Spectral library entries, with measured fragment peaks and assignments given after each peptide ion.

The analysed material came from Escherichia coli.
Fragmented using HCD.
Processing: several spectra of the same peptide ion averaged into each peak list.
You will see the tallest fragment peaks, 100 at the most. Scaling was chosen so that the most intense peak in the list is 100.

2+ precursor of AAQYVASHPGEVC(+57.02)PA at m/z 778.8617
110.071	5 <imm. H>
115.087	6 <a2+>
120.081	5
129.102	9
133.043	8 <imm. C(cam)>
136.076	5 <imm. Y>
143.081	11 <b2+>
147.113	4
160.108	2
171.113	2 <int(VA)>
175.119	5
183.077	3
185.165	19
187.108	100 <y2+>
200.103	11 <int(AQ)>
201.087	3
213.160	17
241.064	2
244.166	5
246.182	4
264.134	2
271.140	27 <b3+>
280.111	3
284.125	2 <int(PGE)>
284.197	5
299.173	3
300.156	2
301.224	2
303.214	2
329.129	6 <y3-H2O+>
334.176	5 <int(YVA)>
347.138	19 <y3+>
363.167	2 <int(AQY)>
370.210	4
374.172	2
383.193	3 <int(PGEV)>
405.214	5
406.209	4 <a4+>
412.258	4
434.202	10 <b4+>
445.210	2
446.262	4
457.291	3
463.287	3
483.295	4
488.251	3
503.294	6
505.278	3 <a5+>
506.263	2
515.233	3
516.245	5 <b5-NH3+>
533.272	5 <b5+>
534.258	7
604.312	3 <b6+>
605.772	2
607.284	2
628.320	6
632.339	6
633.329	4
636.835	4
672.349	18
680.286	3
691.338	2 <b7+>
714.360	13
721.885	5
729.322	17 <y7+>
745.417	8
747.348	2
761.413	3
767.316	4
800.406	5 <a8+>
810.383	12 <b8-H2O+>
828.398	11 <b8+>
838.346	7
874.464	10
909.427	3
937.422	4
940.456	2
945.499	18
953.419	6 <y9+>
982.481	2 <b10+>
1024.450	15 <y10+>
1038.516	3
1039.508	7
1072.497	2
1073.555	16
1083.523	3 <a11+>
1100.490	4
1111.517	11 <b11+>
1123.520	10 <y11+>
1144.594	23
1182.595	4 <a12+>
1210.580	15 <b12+>
1272.654	6
1279.610	8
1284.654	8
1286.583	10 <y12+>
1342.622	8 <a13+>
1343.672	13
1370.614	23 <b13+>
Match probability: 99%

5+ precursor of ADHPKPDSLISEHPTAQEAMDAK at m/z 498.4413
171.113	6 <int(PT-CO)>
173.128	22
175.090	5
175.119	19
181.097	8 <int(PT-H2O)>
183.113	8
187.072	6 <b2+>
187.144	4
197.128	16
199.108	7 <int(PT)>
200.139	43 <y2-H2O+>
213.087	8 <int(PD)>
218.150	100 <y2+>
235.120	8 <int(HP)>
241.082	18
247.075	14 <int(MD)>
252.134	5
258.108	5 <int(QE)>
287.172	7
306.120	15 <b3-H2O+>
315.167	6 <y3-H2O+>
324.130	43 <b3+>
333.177	57 <y3+>
336.129	4 <int(SEH-H2O)>
354.141	13 <int(SEH)>
381.181	8 <b7++>
458.239	11
464.217	77 <y4+>
467.243	26
472.235	13 <b9-H2O++>
481.242	24 <b9++>
523.786	7
535.255	53 <y5+>
536.599	22
542.602	13 <b15+++>
549.278	5 <b5+>
560.276	18
571.958	14
623.278	9
638.345	5 <int(PKPDSL)>
640.304	10
646.288	13 <y6-H2O+>
714.349	20 <b13++>
736.364	7
753.391	7
761.357	8 <b7+>
804.395	8 <b15-H2O++>
839.914	7 <b16-H2O++>
848.392	6 <b8+>
848.920	15 <b16++>
913.448	12
961.472	19 <b9+>
1290.635	8 <b12+>
Match probability: 99%